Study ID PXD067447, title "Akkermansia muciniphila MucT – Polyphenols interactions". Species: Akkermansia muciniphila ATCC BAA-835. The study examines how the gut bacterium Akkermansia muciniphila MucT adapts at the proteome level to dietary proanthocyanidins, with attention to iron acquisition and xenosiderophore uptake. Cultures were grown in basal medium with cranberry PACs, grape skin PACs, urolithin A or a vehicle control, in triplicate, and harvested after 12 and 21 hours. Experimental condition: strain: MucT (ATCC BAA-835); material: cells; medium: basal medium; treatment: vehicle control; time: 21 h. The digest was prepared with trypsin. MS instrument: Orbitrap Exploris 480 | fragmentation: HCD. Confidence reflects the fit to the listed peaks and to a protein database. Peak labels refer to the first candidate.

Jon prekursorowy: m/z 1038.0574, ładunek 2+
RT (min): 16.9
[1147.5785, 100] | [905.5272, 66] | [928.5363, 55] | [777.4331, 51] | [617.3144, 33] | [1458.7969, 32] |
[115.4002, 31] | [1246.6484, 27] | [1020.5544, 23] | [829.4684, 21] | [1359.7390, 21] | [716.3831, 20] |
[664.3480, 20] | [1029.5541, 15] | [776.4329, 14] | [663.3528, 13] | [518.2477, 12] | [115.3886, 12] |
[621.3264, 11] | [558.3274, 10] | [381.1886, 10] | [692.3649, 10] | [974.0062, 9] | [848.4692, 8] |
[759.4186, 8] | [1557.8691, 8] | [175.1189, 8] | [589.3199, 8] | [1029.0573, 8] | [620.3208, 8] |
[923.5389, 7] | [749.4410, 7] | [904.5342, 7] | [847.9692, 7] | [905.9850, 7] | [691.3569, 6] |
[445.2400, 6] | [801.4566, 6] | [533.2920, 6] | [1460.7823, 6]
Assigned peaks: 175.1189 (y1+ +R) | 1147.5785 (y11+) | 1246.6484 (y12+ +V) | 1359.7390 (y13+ +L) | 1458.7969 (y14+ +V) | 1557.8691 (y15+ +V) | 847.9692 (y16++ +H) | 974.0062 (y18++ +HD) | 381.1886 (b3+ +KHD) | 518.2477 (b4+ +H) | 617.3144 (b5+ +V) | 716.3831 (b6+ +V) | 829.4684 (b7+ +L) | 928.5363 (b8+ +V) | 589.3199 (a5+) | 1029.0573 (prec-H2O++) | 1029.5541 (prec-NH3++) | 848.4692 (y16++ iso1)
Peptide call: KHDHVVLVPTMGALHAGHR (confidence 0.90)
Mods: none; Elemental formula: C91H147N31O23S; Precursor error: -0.2 ppm; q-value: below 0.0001; From protein: Pantothenate synthetase (panC, B2UND0); Taxon: Akkermansia muciniphila